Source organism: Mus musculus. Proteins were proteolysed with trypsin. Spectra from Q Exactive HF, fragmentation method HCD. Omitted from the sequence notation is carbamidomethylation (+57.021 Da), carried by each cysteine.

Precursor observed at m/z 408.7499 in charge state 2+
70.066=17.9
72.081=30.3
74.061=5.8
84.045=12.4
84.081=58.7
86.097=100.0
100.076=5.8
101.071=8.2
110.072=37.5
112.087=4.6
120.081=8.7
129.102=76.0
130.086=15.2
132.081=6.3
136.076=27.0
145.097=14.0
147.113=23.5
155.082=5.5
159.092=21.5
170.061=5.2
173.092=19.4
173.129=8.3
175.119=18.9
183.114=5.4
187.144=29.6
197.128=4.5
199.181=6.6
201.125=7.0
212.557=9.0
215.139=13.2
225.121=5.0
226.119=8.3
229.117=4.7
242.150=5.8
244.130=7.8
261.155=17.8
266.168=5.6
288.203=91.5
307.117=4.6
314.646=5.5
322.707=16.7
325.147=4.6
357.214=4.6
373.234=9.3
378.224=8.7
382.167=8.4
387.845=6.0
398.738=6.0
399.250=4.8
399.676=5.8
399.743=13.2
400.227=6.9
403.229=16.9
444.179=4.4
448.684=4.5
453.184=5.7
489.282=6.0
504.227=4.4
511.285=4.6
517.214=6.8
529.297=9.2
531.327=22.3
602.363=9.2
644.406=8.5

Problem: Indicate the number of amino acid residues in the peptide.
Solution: 7 residues in total.

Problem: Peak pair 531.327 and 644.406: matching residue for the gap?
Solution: Between the peaks lies a gap of 113.079, matching leucine or isoleucine (L/I), for which the residue mass is 113.084.

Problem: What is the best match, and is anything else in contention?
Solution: ATIKDIR
Conf.: 98%
Competing matches: none close

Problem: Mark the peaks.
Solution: imm(T) (74.061), imm(K-NH3) (84.081), imm(L/I) (86.097), imm(R-NH3) (112.087), a(2) (145.097), b(2)-H2O (155.082), b(2) (173.092), y(1) (175.119), y(4)^2 (266.168), y(2) (288.203), y(5)^2 (322.707), IKD internal (357.214), y(6)^2 (373.234), prec-H2O^2 (399.743), y(3) (403.229), b(5)-H2O (511.285), b(5) (529.297), y(4) (531.327), y(5) (644.406)

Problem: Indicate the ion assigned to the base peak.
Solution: That peak, m/z 86.097, is imm(L/I): the immonium ion of leucine or isoleucine.

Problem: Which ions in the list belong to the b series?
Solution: b2 and b5.

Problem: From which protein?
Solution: 5'-AMP-activated protein kinase catalytic subunit alpha-2 (Prkaa2, Q8BRK8), residues 257 to 263 (other genes whose proteins hold it: 2).